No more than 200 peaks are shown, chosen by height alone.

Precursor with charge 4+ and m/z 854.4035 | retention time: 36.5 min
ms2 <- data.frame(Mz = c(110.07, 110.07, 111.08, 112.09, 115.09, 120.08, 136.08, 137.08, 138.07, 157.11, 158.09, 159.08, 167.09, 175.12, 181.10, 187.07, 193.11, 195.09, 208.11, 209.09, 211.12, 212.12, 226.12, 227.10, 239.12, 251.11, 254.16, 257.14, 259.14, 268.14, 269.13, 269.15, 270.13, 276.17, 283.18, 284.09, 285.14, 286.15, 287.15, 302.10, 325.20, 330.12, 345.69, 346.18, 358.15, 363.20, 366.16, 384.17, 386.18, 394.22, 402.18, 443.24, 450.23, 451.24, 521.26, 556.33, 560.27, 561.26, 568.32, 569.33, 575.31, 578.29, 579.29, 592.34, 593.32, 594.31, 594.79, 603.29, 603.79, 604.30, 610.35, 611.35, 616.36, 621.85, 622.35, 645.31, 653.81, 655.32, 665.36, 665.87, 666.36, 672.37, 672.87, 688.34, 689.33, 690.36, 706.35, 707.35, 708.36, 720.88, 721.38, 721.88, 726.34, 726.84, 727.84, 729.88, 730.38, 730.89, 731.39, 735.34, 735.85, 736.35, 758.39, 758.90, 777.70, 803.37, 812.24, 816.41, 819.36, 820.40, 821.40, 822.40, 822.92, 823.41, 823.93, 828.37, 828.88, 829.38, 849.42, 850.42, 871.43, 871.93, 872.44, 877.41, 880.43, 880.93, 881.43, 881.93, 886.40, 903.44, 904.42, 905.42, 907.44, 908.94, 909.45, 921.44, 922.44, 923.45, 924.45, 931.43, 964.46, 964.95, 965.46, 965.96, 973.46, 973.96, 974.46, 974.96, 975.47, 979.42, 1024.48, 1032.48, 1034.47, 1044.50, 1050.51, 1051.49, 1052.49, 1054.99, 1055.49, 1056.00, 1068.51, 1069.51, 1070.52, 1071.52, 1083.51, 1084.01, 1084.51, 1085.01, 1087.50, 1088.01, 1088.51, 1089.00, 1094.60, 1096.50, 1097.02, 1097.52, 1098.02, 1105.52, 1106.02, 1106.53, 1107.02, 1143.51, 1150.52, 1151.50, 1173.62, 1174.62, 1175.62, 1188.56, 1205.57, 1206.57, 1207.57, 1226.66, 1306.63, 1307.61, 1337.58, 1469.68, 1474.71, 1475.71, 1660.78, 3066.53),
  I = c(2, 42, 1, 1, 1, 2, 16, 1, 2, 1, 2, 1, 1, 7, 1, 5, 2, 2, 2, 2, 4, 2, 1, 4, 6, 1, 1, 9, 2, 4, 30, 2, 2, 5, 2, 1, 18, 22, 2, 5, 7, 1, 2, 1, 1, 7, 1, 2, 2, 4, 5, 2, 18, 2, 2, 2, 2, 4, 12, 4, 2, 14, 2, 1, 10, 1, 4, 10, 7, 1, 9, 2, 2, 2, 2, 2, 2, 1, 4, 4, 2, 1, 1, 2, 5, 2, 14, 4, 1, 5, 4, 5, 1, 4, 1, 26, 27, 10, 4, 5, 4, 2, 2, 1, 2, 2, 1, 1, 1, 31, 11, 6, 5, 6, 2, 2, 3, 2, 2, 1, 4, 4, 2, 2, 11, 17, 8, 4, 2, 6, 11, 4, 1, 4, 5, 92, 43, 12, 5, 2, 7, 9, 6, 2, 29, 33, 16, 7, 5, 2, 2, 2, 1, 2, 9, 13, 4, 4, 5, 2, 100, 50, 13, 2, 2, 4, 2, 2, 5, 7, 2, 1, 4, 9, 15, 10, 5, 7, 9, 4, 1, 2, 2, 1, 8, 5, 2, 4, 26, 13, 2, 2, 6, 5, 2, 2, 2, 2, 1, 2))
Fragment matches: 175.12 = y1 | 276.17 = y2 | 363.20 = y3 | 450.23 = y4 | 578.29 = y5 | 706.35 = y6 | 820.40 = y7 | 921.44 = y8 | 1068.51 = y9 | 1205.57 = y10 | 603.29 = y10²⁺ | 1306.63 = y11 | 653.81 = y11²⁺ | 1469.68 = y12 | 735.34 = y12²⁺ | 828.37 = y14²⁺ | 286.15 = b2 | 610.35 = b5 | 556.33 = b10²⁺ | 621.85 = b11²⁺ | 672.37 = b12²⁺ | 729.88 = b13²⁺ | 758.39 = b14²⁺ | 822.92 = b15²⁺ | 880.43 = b16²⁺ | 973.46 = b18²⁺ | 1054.99 = b19²⁺ | 1105.52 = b20²⁺ | 157.11 = y1-H2O | 158.09 = y1-NH3 | 259.14 = y2-NH3 | 346.18 = y3-NH3 | 561.26 = y5-NH3 | 688.34 = y6-H2O | 689.33 = y6-NH3 | 803.37 = y7-NH3 | 402.18 = y7-NH3²⁺ | 903.44 = y8-H2O | 904.42 = y8-NH3 | 1050.51 = y9-H2O | 1051.49 = y9-NH3 | 1188.56 = y10-NH3 | 594.79 = y10-NH3²⁺ | 645.31 = y11-NH3²⁺ | 726.34 = y12-H2O²⁺ | 726.84 = y12-NH3²⁺ | 819.36 = y14-H2O²⁺ | 268.14 = b2-H2O | 269.13 = b2-NH3 | 592.34 = b5-H2O | 593.32 = b5-NH3 | 690.36 = b6-NH3 | 345.69 = b6-NH3²⁺ | 394.22 = b7-NH3²⁺ | 1094.60 = b10-NH3 | 720.88 = b13-H2O²⁺ | 871.43 = b16-H2O²⁺ | 907.44 = b17-NH3²⁺ | 964.46 = b18-H2O²⁺ | 964.95 = b18-NH3²⁺ | 1096.50 = b20-H2O²⁺ | 1097.02 = b20-NH3²⁺ | 159.08 = GE-CO internal | 187.07 = GE internal | 211.12 = TH-CO internal | 239.12 = TH internal | 254.16 = RP internal | 257.14 = HF-CO internal | 284.09 = DGE-H2O internal | 285.14 = HF internal | 302.10 = DGE internal | 325.20 = RPA internal | 386.18 = THF internal | 616.36 = PARPPP internal | 655.32 = PPIMTD internal | 110.07 = immonium H | 112.09 = immonium R-NH3 | 120.08 = immonium F | 136.08 = immonium Y | 111.08 = immonium H 13C | 137.08 = immonium Y 13C | 270.13 = b2-NH3 13C | 287.15 = b2 13C | 451.24 = y4 13C | 579.29 = y5 13C | 603.79 = y10²⁺ 13C | 604.30 = y10²⁺ 13C2 | 611.35 = b5 13C | 622.35 = b11²⁺ 13C | 672.87 = b12²⁺ 13C | 707.35 = y6 13C | 721.38 = b13-H2O²⁺ 13C | 721.88 = b13-H2O²⁺ 13C2 | 730.38 = b13²⁺ 13C | 730.89 = b13²⁺ 13C2 | 731.39 = b13²⁺ 13C3 | 758.90 = b14²⁺ 13C | 821.40 = y7 13C | 822.40 = y7 13C2 | 823.41 = b15²⁺ 13C | 871.93 = b16-H2O²⁺ 13C | 872.44 = b16-H2O²⁺ 13C2 | 880.93 = b16²⁺ 13C | 881.43 = b16²⁺ 13C2 | 881.93 = b16²⁺ 13C3 | 905.42 = y8-NH3 13C | 922.44 = y8 13C | 923.45 = y8 13C2 | 924.45 = y8 13C3 | 965.46 = b18-NH3²⁺ 13C | 965.96 = b18-NH3²⁺ 13C2 | 973.96 = b18²⁺ 13C | 974.46 = b18²⁺ 13C2 | 974.96 = b18²⁺ 13C3 | 1052.49 = y9-NH3 13C | 1055.49 = b19²⁺ 13C | 1056.00 = b19²⁺ 13C2 | 1069.51 = y9 13C | 1070.52 = y9 13C2 | 1071.52 = y9 13C3 | 1097.52 = b20-NH3²⁺ 13C | 1098.02 = b20-NH3²⁺ 13C2 | 1106.02 = b20²⁺ 13C | 1106.53 = b20²⁺ 13C2 | 1107.02 = b20²⁺ 13C3 | 1206.57 = y10 13C | 1207.57 = y10 13C2
Rank 1: ERPARPPPPIMTDGEDADYTHFTNQQSSTR
Confidence: very strong
Precursor mass error: +4.5 ppm
Protein's organism: Homo sapiens
Observed mass: 3413.585 Da
Residues whose order the peaks leave open: E1-R2, P3-R5, P6-I10, A17-D18

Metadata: This one is from Homo sapiens. Fragmented using HCD.